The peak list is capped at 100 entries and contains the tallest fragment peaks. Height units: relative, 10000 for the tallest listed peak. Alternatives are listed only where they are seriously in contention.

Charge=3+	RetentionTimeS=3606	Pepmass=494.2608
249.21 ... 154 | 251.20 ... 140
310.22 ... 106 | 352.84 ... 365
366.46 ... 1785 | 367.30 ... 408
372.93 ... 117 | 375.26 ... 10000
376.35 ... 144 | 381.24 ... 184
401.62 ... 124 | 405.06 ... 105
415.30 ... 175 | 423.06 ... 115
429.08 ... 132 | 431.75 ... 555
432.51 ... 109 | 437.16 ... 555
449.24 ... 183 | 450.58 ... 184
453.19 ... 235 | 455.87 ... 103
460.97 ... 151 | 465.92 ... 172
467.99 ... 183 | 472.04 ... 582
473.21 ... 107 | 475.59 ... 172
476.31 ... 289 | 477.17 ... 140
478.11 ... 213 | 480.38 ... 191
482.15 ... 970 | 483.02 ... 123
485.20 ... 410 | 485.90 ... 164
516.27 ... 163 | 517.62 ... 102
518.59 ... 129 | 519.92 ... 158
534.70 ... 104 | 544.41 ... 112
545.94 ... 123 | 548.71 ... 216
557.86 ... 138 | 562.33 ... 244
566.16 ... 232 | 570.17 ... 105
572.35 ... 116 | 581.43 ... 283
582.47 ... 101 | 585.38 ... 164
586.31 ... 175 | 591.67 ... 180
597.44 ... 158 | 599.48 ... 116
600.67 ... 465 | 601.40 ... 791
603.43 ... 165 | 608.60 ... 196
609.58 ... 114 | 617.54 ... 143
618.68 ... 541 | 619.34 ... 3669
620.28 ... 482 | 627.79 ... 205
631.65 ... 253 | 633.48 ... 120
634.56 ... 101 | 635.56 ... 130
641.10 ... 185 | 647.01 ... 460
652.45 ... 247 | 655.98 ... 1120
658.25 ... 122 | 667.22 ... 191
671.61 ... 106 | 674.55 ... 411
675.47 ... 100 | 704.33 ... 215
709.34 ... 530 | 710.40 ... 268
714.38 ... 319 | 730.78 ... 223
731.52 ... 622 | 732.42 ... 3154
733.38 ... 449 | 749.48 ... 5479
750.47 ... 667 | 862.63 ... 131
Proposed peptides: {"AVDEGFIPATIGYK": "firm"}
Calculated monoisotopic mass: 1479.7609 Da
Mass error: -0.3 ppm
Cleavages seen: 5 of 13
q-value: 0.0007
Assignments:
m/z 375.26: y7^2
m/z 749.48: y7
m/z 619.34: b6
m/z 732.42: b7
m/z 366.46: y7-18^2 or b7^2
m/z 655.98: y12^2
m/z 601.40: b6-18
m/z 750.47: y7 iso1
m/z 431.75: y8^2
m/z 620.28: b6 iso1
m/z 733.38: b7 iso1
m/z 714.38: b7-18
m/z 581.43: y5
m/z 652.45: y6
m/z 582.47: y5 iso1

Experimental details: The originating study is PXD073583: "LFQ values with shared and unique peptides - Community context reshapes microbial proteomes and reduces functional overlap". Sample details: medium: YCFA medium. Protease: trypsin. Peptides were fragmented with CID. Fragments were measured at unit resolution, so match them within 0.5 m/z.